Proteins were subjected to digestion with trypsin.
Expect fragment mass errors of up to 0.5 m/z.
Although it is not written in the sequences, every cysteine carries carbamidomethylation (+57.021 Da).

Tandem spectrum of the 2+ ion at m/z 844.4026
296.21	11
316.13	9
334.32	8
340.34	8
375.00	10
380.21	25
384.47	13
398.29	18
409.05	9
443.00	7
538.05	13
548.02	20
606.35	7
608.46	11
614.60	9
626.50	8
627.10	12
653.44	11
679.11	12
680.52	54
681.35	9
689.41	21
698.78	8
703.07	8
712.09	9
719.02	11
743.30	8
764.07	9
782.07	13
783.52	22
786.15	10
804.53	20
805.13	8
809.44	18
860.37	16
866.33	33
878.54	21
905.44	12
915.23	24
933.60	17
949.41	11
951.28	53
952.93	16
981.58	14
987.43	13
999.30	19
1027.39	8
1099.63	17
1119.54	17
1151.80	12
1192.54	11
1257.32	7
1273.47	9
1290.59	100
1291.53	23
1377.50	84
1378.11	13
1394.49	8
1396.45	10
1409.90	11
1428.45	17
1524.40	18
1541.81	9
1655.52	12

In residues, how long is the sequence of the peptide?
Peptide length = 14 residues.

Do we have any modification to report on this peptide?
Yes, list oxidation on M2.

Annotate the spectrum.
375.00 y3+, 804.53 y7+, 951.28 y8+, 1290.59 y11+, 1377.50 y12+, 398.29 b3+, 999.30 b8+, 1428.45 b12+, 1273.47 y11-NH3+, 680.52 y12-H2O++, 380.21 b3-H2O+, 606.35 b5-H2O+, 866.33 b7-H2O+, 689.41 y6+ or y12++, 1524.40 y13+ or b13-NH3+, 1291.53 y11+ isotope

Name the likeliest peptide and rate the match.
* YM[+15.9949]SPELFDSNLDIK 99%